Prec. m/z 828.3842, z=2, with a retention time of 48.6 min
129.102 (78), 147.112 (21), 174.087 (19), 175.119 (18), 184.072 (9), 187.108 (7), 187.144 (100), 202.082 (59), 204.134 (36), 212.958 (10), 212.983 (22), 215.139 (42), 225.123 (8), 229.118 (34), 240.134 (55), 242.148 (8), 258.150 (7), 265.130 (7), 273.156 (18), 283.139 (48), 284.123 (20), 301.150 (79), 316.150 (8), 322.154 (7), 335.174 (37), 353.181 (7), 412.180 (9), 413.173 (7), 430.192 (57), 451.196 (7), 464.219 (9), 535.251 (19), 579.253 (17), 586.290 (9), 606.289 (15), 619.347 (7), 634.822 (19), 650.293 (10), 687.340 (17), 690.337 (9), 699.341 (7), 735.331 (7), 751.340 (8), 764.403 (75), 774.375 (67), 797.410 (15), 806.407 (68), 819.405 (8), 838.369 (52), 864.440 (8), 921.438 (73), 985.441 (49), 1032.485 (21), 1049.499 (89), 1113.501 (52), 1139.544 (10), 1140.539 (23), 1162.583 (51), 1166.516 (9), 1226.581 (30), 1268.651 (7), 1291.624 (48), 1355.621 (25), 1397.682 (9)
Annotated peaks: 175.119 (y1 +R); 322.154 (y2 +M[Oxidation]); 451.196 (y3 +E); 579.253 (y4 +Q); 650.293 (y5 +A); 751.340 (y6 +T); 838.369 (y7 +S); 985.441 (y8 +F); 1113.501 (y9 +Q); 1226.581 (y10 +I); 1355.621 (y11 +E); 202.082 (b2 +NS); 301.150 (b3 +V); 430.192 (b4 +E); 586.290 (y5-CH4SO); 687.340 (y6-CH4SO); 774.375 (y7-CH4SO); 921.438 (y8-CH4SO); 1049.499 (y9-CH4SO); 1162.583 (y10-CH4SO); 1291.624 (y11-CH4SO); 184.072 (b2-H2O); 283.139 (b3-H2O); 284.123 (b3-NH3); 412.180 (b4-H2O); 174.087 (a2); 273.156 (a3); 316.150 (SVE internal)
Rank 1: NSVEIQFSTAQEM[Oxidation]R (0.90)
Mass error: -5.0 ppm; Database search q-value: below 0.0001; Protein match: Transglutaminase-like domain-containing protein (DPMN_165243, A0A9D4EVQ6); Measured neutral mass: 1654.754 Da; Order taken from the database: N1-S2

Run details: Sample: Dreissena polymorpha. Digestion protease: trypsin. Source instrument: Q Exactive.